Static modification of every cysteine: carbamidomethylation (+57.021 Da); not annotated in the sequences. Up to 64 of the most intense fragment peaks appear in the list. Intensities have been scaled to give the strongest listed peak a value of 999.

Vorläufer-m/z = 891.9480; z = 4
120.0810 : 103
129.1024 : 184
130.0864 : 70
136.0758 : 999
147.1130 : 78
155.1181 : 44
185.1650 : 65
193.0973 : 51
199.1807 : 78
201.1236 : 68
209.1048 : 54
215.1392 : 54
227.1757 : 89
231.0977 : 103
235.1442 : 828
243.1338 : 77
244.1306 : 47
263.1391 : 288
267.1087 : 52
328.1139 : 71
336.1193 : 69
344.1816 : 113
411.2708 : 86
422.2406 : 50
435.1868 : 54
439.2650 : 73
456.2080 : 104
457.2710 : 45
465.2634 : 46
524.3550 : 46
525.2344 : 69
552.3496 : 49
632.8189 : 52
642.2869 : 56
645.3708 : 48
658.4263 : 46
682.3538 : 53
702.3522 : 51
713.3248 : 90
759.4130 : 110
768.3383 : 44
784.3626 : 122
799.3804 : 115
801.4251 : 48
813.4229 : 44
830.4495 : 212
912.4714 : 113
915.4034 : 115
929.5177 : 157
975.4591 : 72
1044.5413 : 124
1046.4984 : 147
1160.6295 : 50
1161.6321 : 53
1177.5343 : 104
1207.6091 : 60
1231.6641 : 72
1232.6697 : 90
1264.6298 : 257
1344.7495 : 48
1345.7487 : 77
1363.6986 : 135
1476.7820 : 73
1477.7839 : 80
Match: YVFDIEHAAMPDDKTELIIVGYDVANNRVEK - 0.99
Modifications: none
Calculated monoisotopic mass: 3563.7606 Da
Precursor error: +0.6 ppm
Bonds covered: 15 of 30
Protein: Protease complex-associated polypeptide (prcA, F7ITJ4)
Residues: 228-258
Species: Treponema denticola
Neutral mass: 3563.763 Da
Peaks accounted for: 147.11 -> y1+, 645.37 -> y5+, 759.41 -> y6+, 830.45 -> y7+, 929.52 -> y8+, 465.26 -> y8++, 1044.54 -> y9+, 1207.61 -> y10+, 1264.63 -> y11+, 632.82 -> y11++, 1363.70 -> y12+, 682.35 -> y12++, 1476.78 -> y13+, 263.14 -> b2+, 525.23 -> b4+, 975.46 -> b8+, 1046.50 -> b9+, 1177.53 -> b10+, 129.10 -> y1-H2O+, 130.09 -> y1-NH3+, 813.42 -> y7-NH3+, 235.14 -> a2+, 199.18 -> int LI-CO, 209.10 -> int HA, 215.14 -> int IE-CO, 227.18 -> int LI, 231.10 -> int TE, 243.13 -> int IE, 244.13 -> int DK, 267.11 -> int EH, 328.11 -> int PDD, 336.12 -> int GYD, 344.18 -> int TEL, 435.19 -> int VGYD, 456.21 -> int PDDK, 120.08 -> F immonium, 136.08 -> Y immonium, 1477.78 -> y13+ M+1

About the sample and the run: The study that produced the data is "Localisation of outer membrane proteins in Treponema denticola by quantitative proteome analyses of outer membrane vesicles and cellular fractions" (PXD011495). Sample origin: Treponema denticola ATCC 35405. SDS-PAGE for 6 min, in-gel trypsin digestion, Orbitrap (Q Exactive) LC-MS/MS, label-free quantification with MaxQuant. Sample conditions: strain: ATCC 35405. The peptides come from proteins digested with trypsin. Fragmentation: HCD; instrument: Q Exactive.